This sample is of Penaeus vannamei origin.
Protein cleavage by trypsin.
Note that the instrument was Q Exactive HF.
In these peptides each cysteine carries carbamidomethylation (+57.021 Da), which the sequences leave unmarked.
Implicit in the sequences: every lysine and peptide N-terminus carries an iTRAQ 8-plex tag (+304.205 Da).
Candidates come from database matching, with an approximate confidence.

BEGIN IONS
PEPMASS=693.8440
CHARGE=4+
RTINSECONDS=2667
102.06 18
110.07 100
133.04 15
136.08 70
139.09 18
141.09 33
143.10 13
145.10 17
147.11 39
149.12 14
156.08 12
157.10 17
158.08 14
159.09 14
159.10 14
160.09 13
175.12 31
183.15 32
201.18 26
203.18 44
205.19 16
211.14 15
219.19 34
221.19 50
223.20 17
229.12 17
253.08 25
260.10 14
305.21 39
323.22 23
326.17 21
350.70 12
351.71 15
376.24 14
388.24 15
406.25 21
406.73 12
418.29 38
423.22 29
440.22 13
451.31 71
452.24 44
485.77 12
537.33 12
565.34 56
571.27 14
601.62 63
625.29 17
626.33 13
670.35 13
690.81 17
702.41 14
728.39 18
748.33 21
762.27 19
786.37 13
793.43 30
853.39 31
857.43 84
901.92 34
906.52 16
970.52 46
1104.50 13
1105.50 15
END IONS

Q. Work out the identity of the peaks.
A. 451.31 is y1, 702.41 is y3, 351.71 is y3++, 625.29 is y8++, 690.81 is y9++, 748.33 is y10++, 853.39 is y12++, 901.92 is y13++, 601.62 is y13+++, 452.24 is b1, 728.39 is b3, 857.43 is b4, 970.52 is b5, 1104.50 is b16++, 793.43 is b4-CH4SO, 537.33 is a2, 183.15 is int(LP-CO), 211.14 is int(LP), 229.12 is int(LD), 326.17 is int(PLD), 423.22 is int(PPLD), 102.06 is Imm-E, 110.07 is Imm-H, 133.04 is Imm-C(cam), 136.08 is Imm-Y

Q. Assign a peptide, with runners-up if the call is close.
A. {"M(ox)LYELPPLDMGSCDQHNK": "confident, 99%"}

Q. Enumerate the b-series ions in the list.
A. b1, b3, b4, b5 and b16.

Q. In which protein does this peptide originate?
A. Uncharacterized protein (C7M84_022160, A0A3R7PF32), residues 57 to 74.